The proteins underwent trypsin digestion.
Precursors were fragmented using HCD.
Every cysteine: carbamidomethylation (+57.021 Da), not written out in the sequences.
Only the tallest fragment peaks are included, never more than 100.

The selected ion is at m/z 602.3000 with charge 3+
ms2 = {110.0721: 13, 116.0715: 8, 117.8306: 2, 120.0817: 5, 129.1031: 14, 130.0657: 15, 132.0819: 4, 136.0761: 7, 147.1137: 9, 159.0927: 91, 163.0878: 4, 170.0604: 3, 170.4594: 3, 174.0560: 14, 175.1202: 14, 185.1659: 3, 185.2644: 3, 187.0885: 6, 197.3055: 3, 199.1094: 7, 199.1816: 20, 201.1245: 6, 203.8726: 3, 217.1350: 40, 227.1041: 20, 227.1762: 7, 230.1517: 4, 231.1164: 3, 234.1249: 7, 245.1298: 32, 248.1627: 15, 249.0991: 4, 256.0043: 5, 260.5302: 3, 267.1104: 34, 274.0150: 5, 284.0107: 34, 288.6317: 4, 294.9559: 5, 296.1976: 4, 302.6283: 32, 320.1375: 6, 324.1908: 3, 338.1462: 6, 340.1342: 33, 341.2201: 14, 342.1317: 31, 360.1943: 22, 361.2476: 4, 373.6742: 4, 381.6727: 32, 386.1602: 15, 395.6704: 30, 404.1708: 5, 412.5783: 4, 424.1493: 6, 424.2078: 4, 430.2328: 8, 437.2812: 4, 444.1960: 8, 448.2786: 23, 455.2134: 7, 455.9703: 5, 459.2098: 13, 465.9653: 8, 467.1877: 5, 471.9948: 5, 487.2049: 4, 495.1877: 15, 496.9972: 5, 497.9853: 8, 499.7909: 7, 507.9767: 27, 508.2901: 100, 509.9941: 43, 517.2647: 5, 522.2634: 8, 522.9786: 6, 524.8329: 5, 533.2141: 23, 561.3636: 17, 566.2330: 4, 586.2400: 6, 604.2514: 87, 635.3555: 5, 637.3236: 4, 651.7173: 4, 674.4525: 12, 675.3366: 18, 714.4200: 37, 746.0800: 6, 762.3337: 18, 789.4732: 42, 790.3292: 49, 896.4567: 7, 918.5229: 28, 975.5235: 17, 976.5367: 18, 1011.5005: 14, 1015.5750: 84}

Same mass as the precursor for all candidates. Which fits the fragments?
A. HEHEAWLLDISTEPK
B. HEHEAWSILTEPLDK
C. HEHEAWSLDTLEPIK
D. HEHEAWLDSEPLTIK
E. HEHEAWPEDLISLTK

E
Matched fragment ions of the b and y series: 10 for A, 10 for B, 10 for C, 11 for D and 19 for E.

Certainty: 90%
Annotated peaks: 147.1137 (y1); 248.1627 (y2); 361.2476 (y3); 448.2786 (y4); 561.3636 (y5); 674.4525 (y6); 789.4732 (y7); 918.5229 (y8); 1015.5750 (y9); 508.2901 (y9^2+); 267.1104 (b2); 404.1708 (b3); 533.2141 (b4); 604.2514 (b5); 302.6283 (b5^2+); 790.3292 (b6); 395.6704 (b6^2+); 444.1960 (b7^2+); 566.2330 (b9^2+); 129.1031 (y1-H2O); 230.1517 (y2-H2O); 116.0715 (y2-NH3^2+); 249.0991 (b2-H2O); 386.1602 (b3-H2O); 586.2400 (b5-H2O); 762.3337 (a6); 199.1094 (internal PE-CO); 199.1816 (internal LI-CO); 201.1245 (internal IS); 227.1041 (internal PE); 227.1762 (internal LI); 320.1375 (internal HEA-H2O); 338.1462 (internal HEA); 342.1317 (internal PED); 455.2134 (internal PEDL); 110.0721 (Imm-H); 159.0927 (Imm-W)